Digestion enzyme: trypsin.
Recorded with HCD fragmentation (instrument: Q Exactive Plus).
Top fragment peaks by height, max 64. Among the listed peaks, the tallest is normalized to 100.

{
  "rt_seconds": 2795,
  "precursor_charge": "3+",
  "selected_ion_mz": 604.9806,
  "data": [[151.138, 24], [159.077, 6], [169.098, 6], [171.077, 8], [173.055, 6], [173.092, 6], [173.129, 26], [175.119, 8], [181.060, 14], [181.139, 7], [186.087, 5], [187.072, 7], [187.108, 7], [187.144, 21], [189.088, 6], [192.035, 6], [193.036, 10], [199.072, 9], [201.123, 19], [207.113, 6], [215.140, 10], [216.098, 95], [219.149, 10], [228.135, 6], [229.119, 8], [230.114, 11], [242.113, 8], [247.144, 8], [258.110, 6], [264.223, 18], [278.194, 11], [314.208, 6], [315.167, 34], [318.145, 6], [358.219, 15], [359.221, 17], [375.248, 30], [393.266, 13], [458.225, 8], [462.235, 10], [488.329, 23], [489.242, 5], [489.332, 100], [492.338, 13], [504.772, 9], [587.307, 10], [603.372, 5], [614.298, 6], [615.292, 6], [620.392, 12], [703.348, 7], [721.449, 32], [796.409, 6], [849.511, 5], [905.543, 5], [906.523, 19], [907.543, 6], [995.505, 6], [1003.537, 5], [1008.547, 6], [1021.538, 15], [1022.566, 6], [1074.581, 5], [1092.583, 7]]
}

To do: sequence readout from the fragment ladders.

The neutral mass calculated from the precursor m/z 604.9806 and charge 3+ is 1811.920 Da.

Starting from water plus a proton (19.018), the y series reads from the C-terminus:
y1 151.138: +132.120 = K(+4.03)
y2 264.223: +113.085 = L/I
y3 393.266: +129.043 = E
y4 492.338: +99.072 = V
y5 620.392: +128.054 = Q
y6 721.449: +101.057 = T
y7 849.511: +128.062 = Q
y8 906.523: +57.012 = G
y9 1021.538: +115.015 = D
y10 1092.583: +71.045 = A
Step from the last y ion to MH+: 720.34 = a gap, not read here

Stepping through the b ions from the N-terminus, beginning from a proton (1.007):
b2 216.098: +215.091 = a gap that fits N + T, or Q + S (order open)
b3 315.167: +99.069 = V
b4 462.235: +147.068 = F

Between the cleavages of b 462.235 and y 1092.583, by the precursor mass: 259.12 = a gap that fits C + R, or K + M, or M + Q (order open)

Together the steps give [215.091 Da]VF[259.12 Da]ADGQTQVELK(+4.03), with each open stretch written as its mass. Any L could be I.

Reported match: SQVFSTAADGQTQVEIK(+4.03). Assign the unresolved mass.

SQ accounts for the 215.091 gap (calc. 215.091).
STA accounts for the 259.12 gap (calc. 259.117).
Total: 1811.920 Da calculated, 1811.920 Da from the precursor.

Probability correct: 0.99
Labelled peaks: b2+ at 216.10, b3+ at 315.17, y6+ at 721.45, y1+ at 151.14, y8+ at 906.52, internal VE-CO at 201.12, y2+ at 264.22, y9+ at 1021.54, y4+ at 492.34, y3+ at 393.27, y5+ at 620.39, internal QT at 230.11, b4+ at 462.24, internal VF-CO at 219.15, b2-NH3+ at 199.07, internal ST-H2O at 171.08, internal VF at 247.14, internal VE at 229.12, internal TQVE at 458.23, y10+ at 1092.58, b7-H2O+ at 703.35, internal AD at 187.07, internal TA at 173.09, internal DG at 173.06, internal ST at 189.09, internal AD-CO at 159.08, internal AAD at 258.11, internal QV at 228.14, internal GQ at 186.09, y9-H2O+ at 1003.54, y7+ at 849.51, y5-NH3+ at 603.37, y10-H2O+ at 1074.58